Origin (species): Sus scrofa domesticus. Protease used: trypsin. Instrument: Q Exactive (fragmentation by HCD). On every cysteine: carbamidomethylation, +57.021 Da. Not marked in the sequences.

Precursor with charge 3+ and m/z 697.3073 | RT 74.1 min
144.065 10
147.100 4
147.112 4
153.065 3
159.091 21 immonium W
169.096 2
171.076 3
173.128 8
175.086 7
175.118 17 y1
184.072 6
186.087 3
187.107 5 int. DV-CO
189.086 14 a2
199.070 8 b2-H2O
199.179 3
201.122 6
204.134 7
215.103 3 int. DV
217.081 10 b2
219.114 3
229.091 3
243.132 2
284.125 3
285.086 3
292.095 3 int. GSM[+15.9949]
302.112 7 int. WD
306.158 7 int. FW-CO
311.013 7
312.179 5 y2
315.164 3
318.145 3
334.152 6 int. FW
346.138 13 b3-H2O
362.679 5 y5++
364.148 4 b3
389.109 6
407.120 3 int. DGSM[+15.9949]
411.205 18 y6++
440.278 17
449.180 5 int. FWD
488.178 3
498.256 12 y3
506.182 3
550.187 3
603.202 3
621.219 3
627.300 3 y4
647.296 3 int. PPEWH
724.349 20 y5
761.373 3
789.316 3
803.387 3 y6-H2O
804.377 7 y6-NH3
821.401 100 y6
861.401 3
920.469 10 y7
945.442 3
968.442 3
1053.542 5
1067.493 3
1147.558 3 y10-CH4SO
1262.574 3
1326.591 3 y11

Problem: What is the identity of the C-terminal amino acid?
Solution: Arginine [R].

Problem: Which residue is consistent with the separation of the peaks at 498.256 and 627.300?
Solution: That is a gap of 129.044, so it matches glutamate (E) (residue mass 129.043).

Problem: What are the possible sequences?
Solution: DTFWDVDGSM[+15.9949]VPPEWHR 99%

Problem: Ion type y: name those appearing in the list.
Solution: y1, y2, y3, y4, y5, y6, y7 and y11.

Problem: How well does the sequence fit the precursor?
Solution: Expected m/z 697.3073; deviation 0.0 ppm.